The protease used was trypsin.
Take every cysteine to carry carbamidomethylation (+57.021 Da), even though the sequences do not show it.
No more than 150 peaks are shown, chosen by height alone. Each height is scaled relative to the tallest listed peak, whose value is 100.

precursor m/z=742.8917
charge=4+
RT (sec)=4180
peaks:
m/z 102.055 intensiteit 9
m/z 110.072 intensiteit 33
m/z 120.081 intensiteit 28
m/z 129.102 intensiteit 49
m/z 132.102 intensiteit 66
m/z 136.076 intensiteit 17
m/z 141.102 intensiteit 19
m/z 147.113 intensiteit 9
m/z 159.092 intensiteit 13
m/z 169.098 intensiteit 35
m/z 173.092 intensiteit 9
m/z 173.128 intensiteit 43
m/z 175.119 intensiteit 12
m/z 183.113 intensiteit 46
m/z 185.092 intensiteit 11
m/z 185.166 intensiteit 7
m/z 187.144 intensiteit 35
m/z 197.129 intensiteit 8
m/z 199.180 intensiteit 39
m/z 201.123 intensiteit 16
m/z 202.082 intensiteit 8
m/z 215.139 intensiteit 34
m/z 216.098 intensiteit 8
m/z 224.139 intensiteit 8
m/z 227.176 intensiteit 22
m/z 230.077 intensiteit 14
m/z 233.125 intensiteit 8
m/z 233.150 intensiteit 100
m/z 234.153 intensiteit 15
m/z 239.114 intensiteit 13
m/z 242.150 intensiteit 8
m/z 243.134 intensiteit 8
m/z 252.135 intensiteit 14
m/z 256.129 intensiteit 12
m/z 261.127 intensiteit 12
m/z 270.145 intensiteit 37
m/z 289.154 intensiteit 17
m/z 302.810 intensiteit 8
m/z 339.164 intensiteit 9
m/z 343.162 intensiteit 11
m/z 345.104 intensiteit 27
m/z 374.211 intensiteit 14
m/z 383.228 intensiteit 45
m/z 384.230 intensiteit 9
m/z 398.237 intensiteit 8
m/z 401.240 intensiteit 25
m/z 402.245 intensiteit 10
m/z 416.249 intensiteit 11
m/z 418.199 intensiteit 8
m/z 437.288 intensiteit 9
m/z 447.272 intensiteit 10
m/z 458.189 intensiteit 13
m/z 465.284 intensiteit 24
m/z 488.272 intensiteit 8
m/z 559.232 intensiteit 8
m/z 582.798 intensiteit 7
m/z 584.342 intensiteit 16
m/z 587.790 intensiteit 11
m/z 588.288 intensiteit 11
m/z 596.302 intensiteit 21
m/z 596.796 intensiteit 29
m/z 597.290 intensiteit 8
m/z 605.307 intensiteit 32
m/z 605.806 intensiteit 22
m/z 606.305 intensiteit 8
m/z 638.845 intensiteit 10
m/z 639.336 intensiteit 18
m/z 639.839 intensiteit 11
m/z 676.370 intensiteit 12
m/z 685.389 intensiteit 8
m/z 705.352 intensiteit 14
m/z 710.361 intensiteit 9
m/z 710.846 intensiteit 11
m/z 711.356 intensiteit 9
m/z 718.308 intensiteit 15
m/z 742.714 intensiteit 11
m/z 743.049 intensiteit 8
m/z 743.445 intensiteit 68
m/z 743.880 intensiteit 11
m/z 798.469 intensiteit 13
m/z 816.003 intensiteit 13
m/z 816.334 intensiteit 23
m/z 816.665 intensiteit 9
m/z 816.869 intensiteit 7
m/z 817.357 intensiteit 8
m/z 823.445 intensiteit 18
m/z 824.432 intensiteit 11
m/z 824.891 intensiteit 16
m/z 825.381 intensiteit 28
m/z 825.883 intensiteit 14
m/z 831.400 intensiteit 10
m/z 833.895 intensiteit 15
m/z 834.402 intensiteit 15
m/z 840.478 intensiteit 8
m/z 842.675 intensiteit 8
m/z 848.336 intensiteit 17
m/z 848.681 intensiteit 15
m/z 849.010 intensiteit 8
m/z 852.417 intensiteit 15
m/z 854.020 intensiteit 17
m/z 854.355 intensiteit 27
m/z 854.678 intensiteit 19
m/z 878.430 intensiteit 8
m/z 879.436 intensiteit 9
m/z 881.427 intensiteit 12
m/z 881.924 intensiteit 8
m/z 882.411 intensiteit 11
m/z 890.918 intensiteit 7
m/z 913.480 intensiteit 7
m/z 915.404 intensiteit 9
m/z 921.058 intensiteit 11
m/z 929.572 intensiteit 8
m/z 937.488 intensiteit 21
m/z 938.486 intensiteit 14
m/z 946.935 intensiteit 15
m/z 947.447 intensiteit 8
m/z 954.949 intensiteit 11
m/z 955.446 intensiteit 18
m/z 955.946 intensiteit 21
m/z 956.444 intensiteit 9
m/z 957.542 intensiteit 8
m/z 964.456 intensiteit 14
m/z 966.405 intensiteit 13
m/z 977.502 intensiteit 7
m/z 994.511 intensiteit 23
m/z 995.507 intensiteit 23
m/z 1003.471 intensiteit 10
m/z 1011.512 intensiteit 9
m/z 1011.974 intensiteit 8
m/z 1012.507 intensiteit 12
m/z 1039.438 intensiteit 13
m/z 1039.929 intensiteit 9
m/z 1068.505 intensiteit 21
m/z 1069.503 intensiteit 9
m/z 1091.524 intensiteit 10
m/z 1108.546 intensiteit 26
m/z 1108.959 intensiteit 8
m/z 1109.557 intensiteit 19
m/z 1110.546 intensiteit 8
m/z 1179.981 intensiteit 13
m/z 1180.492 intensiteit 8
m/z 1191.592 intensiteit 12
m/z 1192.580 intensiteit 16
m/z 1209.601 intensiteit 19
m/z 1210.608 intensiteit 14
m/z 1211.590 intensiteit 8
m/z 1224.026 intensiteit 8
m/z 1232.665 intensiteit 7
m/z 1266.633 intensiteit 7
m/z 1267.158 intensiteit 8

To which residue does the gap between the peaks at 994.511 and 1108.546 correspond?
Delta = 114.035; match: asparagine (N) (residue mass 114.043).

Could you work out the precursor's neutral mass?
2967.538 Da, i.e. (m/z − 1.00728) × 4.

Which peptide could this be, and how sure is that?
IITHPNFNGNTLDNDIM(ox)LIKLSSPATL
Confidence: 99%
Competing matches: none close

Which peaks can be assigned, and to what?
Imm-H 110.072, Imm-F 120.081, y1 132.102, PA-CO internal 141.102, PA internal 169.098, AT internal 173.092, LS-CO internal 173.128, LS-H2O internal 183.113, SP internal 185.092, a2 199.180, LS internal 201.123, DN-CO internal 202.082, y2-H2O 215.139, NT internal 216.098, b4-H2O++ 224.139, b2 227.176, DN internal 230.077, y2 233.150, y2 isotope 234.153, TH internal 239.114, PAT-H2O internal 252.135, SPA internal 256.129, IM(ox) internal 261.127, PAT internal 270.145, LDN internal 343.162, DND internal 345.104, IM(ox)L internal 374.211, y4-H2O 383.228, y4-H2O isotope 384.230, y4 401.240, y4 isotope 402.245, KLSS internal 416.249, a4 437.288, b4-H2O 447.272, LDND internal 458.189, b4 465.284, y5 488.272, b11-H2O++ 596.302, b11-NH3++ 596.796, b11++ 605.307, b11++ isotope 605.806, b11++ 2nd isotope 606.305, b13-H2O++ 710.361, b13-NH3++ 710.846, y8-H2O 798.469, b7 823.445, b15-H2O++ 824.891, b15-NH3++ 825.381, b15-NH3++ isotope 825.883, b15++ 833.895, b15++ isotope 834.402, b16-H2O++ 881.427, b16-H2O++ isotope 881.924, y9 929.572, b8 937.488, b8 isotope 938.486, b17-H2O++ 954.949, b17-NH3++ 955.446, b17-NH3++ isotope 955.946, b17-NH3++ 2nd isotope 956.444, b9 994.511, b9 isotope 995.507, b18-NH3++ 1011.974, b10-NH3 1091.524, b10 1108.546, b10 isotope 1109.557, b11-H2O 1191.592, b11-NH3 1192.580, b11 1209.601, b11 isotope 1210.608

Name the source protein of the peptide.
Trypsin (P00761, Sus scrofa), residues 78 to 104.